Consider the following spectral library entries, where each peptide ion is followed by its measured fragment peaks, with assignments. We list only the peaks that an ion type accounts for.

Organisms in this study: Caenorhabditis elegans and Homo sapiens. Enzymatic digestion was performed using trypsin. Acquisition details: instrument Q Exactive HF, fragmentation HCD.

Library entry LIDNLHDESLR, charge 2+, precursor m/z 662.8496
102.055 90 imm. E
110.072 514 imm. H
112.087 131 imm. R-NH3
158.092 147 y1-NH3+
175.119 999 y1+
199.181 284 a2+
227.176 90 b2+
343.161 66 internal-IDN
378.685 89 y6++
504.277 82 y4+
549.763 81 y9++
606.303 61 y10++
619.304 104 y5+
756.361 219 y6+
983.491 59 y8+
1098.521 152 y9+
ID confidence: firm, 99%